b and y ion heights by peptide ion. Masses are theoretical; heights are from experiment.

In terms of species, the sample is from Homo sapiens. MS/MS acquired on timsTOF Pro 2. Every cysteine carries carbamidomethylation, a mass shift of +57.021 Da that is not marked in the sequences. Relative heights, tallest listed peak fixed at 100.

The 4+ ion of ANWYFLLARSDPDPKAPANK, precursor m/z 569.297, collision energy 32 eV
261.156 40 y2
363.219 61 y7²⁺
429.246 45 y4
469.259 53 y9²⁺
500.283 100 y5
628.378 33 y6
682.298 26 b5
725.430 40 y7
740.399 36 y14²⁺
775.375 8 b13²⁺
796.941 52 y15²⁺
840.457 28 y8
870.476 27 y16²⁺
937.510 61 y9
1295.670 15 y12
1366.707 20 y13

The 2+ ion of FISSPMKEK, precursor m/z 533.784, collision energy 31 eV
535.291 100 y4
632.344 93 y5
719.376 82 y6
791.412 56 b7
806.408 69 y7
919.492 28 y8

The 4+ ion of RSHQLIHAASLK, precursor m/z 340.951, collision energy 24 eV
255.133 46 b4²⁺
260.197 28 y2
311.675 39 b5²⁺
313.685 43 y6²⁺
347.229 21 y3
368.217 27 b6²⁺
381.199 43 b3
418.266 21 y4
436.746 33 b7²⁺
472.265 79 b8²⁺
489.303 22 y5
507.783 31 b9²⁺
509.258 30 b4
551.299 29 b10²⁺
622.342 20 b5
626.362 30 y6
735.426 100 b6
739.446 19 y7
852.530 14 y8

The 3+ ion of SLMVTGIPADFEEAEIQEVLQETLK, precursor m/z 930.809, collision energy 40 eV
332.164 27 b3
361.245 26 y3
431.232 100 b4
490.287 35 y4
532.280 18 b5
544.303 41 y9²⁺
589.301 11 b6
600.845 27 y10²⁺
618.346 20 y5
702.385 43 b7
731.430 31 y6
765.406 18 y13²⁺
799.438 18 b8
830.498 26 y7
870.475 2 b9
959.541 27 y8
985.502 16 b10
1045.020 33 y18²⁺
1087.599 39 y9
1101.562 18 y19²⁺
1130.073 26 y20²⁺
1180.597 30 y21²⁺
1200.683 15 y10
1261.613 18 b12
1329.726 22 y11
1461.693 21 b14
1590.736 27 b15

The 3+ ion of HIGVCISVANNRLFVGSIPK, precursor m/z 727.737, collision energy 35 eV
244.166 52 y2
251.150 30 b2
251.155 21 y5²⁺
308.172 15 b3
357.250 16 y3
384.197 27 b7²⁺
407.240 35 b4
567.271 19 b5
658.378 15 y12²⁺
680.355 12 b6
717.885 26 b13²⁺
747.440 10 y7
751.428 19 y14²⁺
767.387 2 b7
791.420 27 b14²⁺
807.970 10 y15²⁺
840.954 42 b15²⁺
866.455 5 b8
869.464 19 b16²⁺
887.985 50 y16²⁺
912.981 74 b17²⁺
937.492 23 b9
937.519 19 y17²⁺
966.030 100 y18²⁺
969.523 73 b18²⁺
1022.572 18 y19²⁺
1051.535 7 b10
1315.748 10 y12

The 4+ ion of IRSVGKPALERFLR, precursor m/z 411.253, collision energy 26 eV
357.224 34 b3
405.253 25 b8²⁺
452.772 100 y7²⁺
501.298 70 y8²⁺
513.314 56 b5
526.317 41 b10²⁺
593.856 85 y10²⁺
641.409 72 b6
833.499 58 y6

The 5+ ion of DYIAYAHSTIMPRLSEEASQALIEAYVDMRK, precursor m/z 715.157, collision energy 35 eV
279.098 91 b2
303.214 78 y2
392.182 41 b3
434.254 83 y3
549.281 45 y4
648.350 50 y5
762.398 49 y13²⁺
811.413 35 y6
882.450 26 y7
921.410 21 b8
989.472 43 b17²⁺
1011.493 100 y8
1024.991 25 b18²⁺
1124.577 55 y9
1237.661 49 y10
1381.179 5 b25²⁺

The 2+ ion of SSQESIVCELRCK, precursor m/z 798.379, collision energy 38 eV
307.143 92 y2
432.173 57 b4
463.245 24 y3
519.205 85 b5
576.329 31 y4
632.289 58 b6
705.371 91 y5
731.357 59 b7
865.402 65 y6
964.470 100 y7
1020.430 70 b9
1077.554 68 y8
1164.586 22 y9
1289.615 17 b11
1293.629 28 y10
1449.646 33 b12

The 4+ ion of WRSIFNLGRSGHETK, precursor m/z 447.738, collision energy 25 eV
257.635 99 y4²⁺
343.188 31 b2
436.223 72 y8²⁺
492.765 100 y9²⁺
514.262 55 y4
543.304 86 b4
549.786 72 y10²⁺
690.372 24 b5
804.415 40 b6
814.417 33 y7
871.438 51 y8

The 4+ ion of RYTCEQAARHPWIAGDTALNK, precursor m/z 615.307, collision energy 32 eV
374.240 16 y3
421.219 24 b3
445.277 20 y4
451.751 38 y9²⁺
455.198 35 b7²⁺
546.325 44 y5
568.767 45 b9²⁺
581.250 45 b4
593.317 47 y11²⁺
637.296 61 b10²⁺
661.352 29 y6
685.823 26 b11²⁺
710.293 25 b5
718.373 73 y7
775.415 53 y14²⁺
778.862 48 b12²⁺
789.410 100 y8
810.934 19 y15²⁺
835.404 42 b13²⁺
870.923 40 b14²⁺
902.494 22 y9
956.947 25 b16²⁺
1042.990 20 b18²⁺
1088.573 24 y10
1136.527 26 b9

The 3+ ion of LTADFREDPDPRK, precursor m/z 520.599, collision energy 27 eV
215.139 25 b2
306.677 29 y5²⁺
400.267 100 y3
474.725 25 b8²⁺
506.762 18 y8²⁺
515.294 17 y4
548.271 20 b5
580.296 29 y9²⁺
612.346 29 y5
629.291 26 b11²⁺
637.810 18 y10²⁺
673.328 63 y11²⁺
707.341 41 b12²⁺
723.852 52 y12²⁺
948.442 6 b8

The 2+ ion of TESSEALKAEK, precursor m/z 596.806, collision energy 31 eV
318.130 96 b3
534.204 39 b5
605.241 69 b6
659.409 33 y6
718.325 28 b7
788.451 59 y7
962.515 100 y9
1046.500 44 b10

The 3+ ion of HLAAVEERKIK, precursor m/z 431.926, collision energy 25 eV
251.150 66 b2
260.197 38 y2
322.187 13 b3
393.224 32 b4
401.743 53 y6²⁺
486.795 77 y8²⁺
517.791 52 b9²⁺
522.314 100 y9²⁺
544.393 35 y4
574.333 77 b10²⁺
578.856 61 y10²⁺
621.336 77 b6
673.436 25 y5
750.378 32 b7
802.478 40 y6
901.547 82 y7
972.584 53 y8
1043.621 35 y9